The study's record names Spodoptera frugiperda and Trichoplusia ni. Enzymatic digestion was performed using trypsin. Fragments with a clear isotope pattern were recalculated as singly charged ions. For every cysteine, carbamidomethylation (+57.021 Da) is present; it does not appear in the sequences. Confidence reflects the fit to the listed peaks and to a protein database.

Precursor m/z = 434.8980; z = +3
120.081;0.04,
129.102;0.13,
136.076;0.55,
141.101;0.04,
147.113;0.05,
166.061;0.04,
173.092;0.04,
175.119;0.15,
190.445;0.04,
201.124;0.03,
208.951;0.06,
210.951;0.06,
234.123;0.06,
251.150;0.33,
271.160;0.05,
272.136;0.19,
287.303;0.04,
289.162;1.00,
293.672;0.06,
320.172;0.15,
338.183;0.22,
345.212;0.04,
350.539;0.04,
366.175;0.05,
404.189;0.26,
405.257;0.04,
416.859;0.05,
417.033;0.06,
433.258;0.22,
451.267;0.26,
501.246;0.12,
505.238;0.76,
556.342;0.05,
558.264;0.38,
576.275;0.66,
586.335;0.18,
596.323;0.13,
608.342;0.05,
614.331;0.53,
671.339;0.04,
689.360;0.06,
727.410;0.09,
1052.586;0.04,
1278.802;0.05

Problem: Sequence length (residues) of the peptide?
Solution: 11 amino acid residues.

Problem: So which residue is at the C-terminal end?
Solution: The residue is arginine (R).

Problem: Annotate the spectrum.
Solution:
* 175.12 = y1
* 289.16 = y2
* 404.19 = y3
* 505.24 = y4
* 576.28 = y5
* 689.36 = y6
* 251.15 = b2
* 338.18 = b3
* 451.27 = b4
* 614.33 = b5
* 727.41 = b6
* 272.14 = y2-NH3
* 558.26 = y5-H2O
* 320.17 = b3-H2O
* 433.26 = b4-H2O
* 596.32 = b5-H2O
* 586.34 = a5
* 173.09 = int(AT)
* 201.12 = int(SL)
* 501.25 = int(HSLY)
* 136.08 = imm. Y

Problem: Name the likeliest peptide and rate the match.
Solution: LHSLYLATDNR (0.99)

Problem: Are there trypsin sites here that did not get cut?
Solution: No missed cleavages.

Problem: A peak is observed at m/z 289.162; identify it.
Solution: m/z 289.162 represents y2, namely the last 2 residues (NR), charge 1+.